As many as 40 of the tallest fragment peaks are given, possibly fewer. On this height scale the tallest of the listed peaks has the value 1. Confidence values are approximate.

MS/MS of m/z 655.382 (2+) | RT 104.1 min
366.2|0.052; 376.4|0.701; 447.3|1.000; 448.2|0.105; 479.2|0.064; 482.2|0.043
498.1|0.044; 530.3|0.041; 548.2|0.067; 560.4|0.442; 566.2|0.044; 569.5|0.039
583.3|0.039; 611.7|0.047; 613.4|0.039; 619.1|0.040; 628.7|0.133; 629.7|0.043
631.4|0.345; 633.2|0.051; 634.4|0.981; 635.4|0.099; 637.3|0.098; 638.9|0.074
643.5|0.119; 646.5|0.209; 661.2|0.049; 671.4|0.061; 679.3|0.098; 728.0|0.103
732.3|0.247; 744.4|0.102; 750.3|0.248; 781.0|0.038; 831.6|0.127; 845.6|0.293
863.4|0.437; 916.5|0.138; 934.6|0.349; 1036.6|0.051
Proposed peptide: SYDISLAIAK(+229.16) (prob. 99%)
Theoretical neutral mass: 1308.7492 Da
Backbone bonds with an ion: 8 of 9
From protein: ERBB-3 BINDING PROTEIN 1 (PAPYR_8289, A0ABQ8UAZ9)
Taxon: Paratrimastix pyriformis
Precursor neutral mass: 1308.749 Da
Order not shown by the fragments: S1-Y2
Matched peaks:
447.3,y(2)
376.4,y(1)
560.4,y(3)
863.4,b(8)
934.6,b(9)
631.4,y(4)
750.3,b(7)
732.3,b(7)-H2O
646.5,precursor-H2O^2+
916.5,b(9)-H2O
831.6,y(6)
448.2,y(2) isotope
744.4,y(5)
679.3,b(6)
548.2,b(5)-H2O
479.2,b(4)
366.2,b(3)
661.2,b(6)-H2O
566.2,b(5)
530.3,y(8)^2+
613.4,y(4)-H2O

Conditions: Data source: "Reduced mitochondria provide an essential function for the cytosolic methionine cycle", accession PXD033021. The sample under study is from Paratrimastix pyriformis. Experimental condition: material: cells; tmt channels: differential centrifugation subcellular fractions (LOPIT). Digest: trypsin. The measurements used Orbitrap Fusion as the mass spectrometer and CID for fragmentation. Fragment tolerance: 0.5 m/z.